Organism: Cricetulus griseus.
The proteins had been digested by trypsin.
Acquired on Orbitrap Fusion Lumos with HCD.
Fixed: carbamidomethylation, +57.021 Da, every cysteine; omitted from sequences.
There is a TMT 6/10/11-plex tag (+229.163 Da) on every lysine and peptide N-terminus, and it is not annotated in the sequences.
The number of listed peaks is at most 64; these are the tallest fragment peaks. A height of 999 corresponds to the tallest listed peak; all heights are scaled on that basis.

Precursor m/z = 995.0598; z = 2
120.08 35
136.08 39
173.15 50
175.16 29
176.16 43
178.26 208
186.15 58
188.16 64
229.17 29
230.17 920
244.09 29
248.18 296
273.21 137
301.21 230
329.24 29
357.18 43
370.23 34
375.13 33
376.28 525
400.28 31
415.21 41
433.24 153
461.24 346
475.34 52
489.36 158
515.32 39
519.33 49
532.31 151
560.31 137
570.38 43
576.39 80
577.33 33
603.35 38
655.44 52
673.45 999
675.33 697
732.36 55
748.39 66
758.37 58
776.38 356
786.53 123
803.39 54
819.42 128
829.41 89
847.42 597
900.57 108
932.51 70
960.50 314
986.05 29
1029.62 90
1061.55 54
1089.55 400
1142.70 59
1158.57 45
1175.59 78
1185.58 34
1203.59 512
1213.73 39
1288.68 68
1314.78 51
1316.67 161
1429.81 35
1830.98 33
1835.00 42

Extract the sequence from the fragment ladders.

The precursor appears at m/z 995.0598 with charge 2+; its neutral mass is 1988.105 Da.

Reading from the C-terminal end, the y series starts at water plus a proton (19.018):
y1 376.28: +357.26 = K(+229.16)
y2 489.36: +113.08 = L/I
y3 576.39: +87.03 = S
y4 673.45: +97.06 = P
y5 786.53: +113.08 = L/I
y6 900.57: +114.04 = N
y7 1029.62: +129.05 = E
y8 1142.70: +113.08 = L/I
y9 1213.73: +71.03 = A
y10 1314.78: +101.05 = T
y11 1429.81: +115.03 = D
Step from the last y ion to MH+: 559.30 = an unread stretch

b series read N-terminus first; origin at a proton (1.007):
b1 301.21: +300.20 = A with the terminal +229.16
b2 461.24: +160.03 = C(+57.02)
b3 560.31: +99.07 = V
b4 675.33: +115.02 = D
b5 776.38: +101.05 = T
b6 847.42: +71.04 = A
b7 960.50: +113.08 = L/I
b8 1089.55: +129.05 = E
b9 1203.59: +114.04 = N
b10 1316.67: +113.08 = L/I

The peptide comes out as ACVDTALENLPSLK, calculated mass 1988.102 Da. The mass differences alone cannot distinguish L from I.

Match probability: 99%
Ion assignments: 230.17 [tag ion], 244.09 [internal EN], 273.21 [a1], 301.21 [b1], 357.18 [internal LEN], 375.13 [internal CVD], 376.28 [y1], 433.24 [a2], 461.24 [b2], 489.36 [y2], 532.31 [a3], 560.31 [b3], 576.39 [y3], 655.44 [y4-H2O], 673.45 [y4], 675.33 [b4], 748.39 [a5], 758.37 [b5-H2O], 776.38 [b5], 786.53 [y5], 819.42 [a6], 829.41 [b6-H2O], 847.42 [b6], 900.57 [y6], 932.51 [a7], 960.50 [b7], 986.05 [parent-H2O++], 1029.62 [y7], 1061.55 [a8], 1089.55 [b8], 1142.70 [y8], 1175.59 [a9], 1185.58 [b9-H2O], 1203.59 [b9], 1213.73 [y9], 1288.68 [a10], 1314.78 [y10], 1316.67 [b10], 1429.81 [y11]